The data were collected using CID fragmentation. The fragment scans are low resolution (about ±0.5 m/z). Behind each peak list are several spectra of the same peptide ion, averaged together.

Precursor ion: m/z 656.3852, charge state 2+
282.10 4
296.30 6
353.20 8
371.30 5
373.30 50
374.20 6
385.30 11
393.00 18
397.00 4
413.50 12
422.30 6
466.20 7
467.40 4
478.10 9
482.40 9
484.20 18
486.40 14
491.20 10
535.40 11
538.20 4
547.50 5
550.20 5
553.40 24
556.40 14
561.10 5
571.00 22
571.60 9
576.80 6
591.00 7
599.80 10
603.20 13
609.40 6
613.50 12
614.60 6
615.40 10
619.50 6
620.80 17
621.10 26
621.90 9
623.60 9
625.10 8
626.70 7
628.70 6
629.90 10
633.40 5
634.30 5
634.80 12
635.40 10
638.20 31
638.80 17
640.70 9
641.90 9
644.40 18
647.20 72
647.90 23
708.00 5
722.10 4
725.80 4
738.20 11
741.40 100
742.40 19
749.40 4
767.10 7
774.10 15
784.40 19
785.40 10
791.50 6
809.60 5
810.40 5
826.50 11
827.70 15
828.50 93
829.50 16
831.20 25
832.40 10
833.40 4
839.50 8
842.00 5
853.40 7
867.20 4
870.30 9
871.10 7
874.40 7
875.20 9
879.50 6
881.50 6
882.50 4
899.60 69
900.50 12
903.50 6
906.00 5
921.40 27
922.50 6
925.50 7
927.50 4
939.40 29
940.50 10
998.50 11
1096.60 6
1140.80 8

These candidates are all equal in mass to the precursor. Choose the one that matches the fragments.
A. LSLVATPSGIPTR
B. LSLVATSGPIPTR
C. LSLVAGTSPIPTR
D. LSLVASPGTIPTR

It is D, LSLVASPGTIPTR.

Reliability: 0.99
Peak labels:
373.30 y3
486.40 y4
644.40 y6
741.40 y7
828.50 y8
899.60 y9
998.50 y10
556.40 y11^2
413.50 b4
484.20 b5
826.50 b9
939.40 b10
881.50 y9-18
296.30 b3-18
466.20 b5-18
553.40 b6-18
385.30 a4
647.20 p-18^2
374.20 y3 M+1
742.40 y7 M+1
829.50 y8 M+1
900.50 y9 M+1
940.50 b10 M+1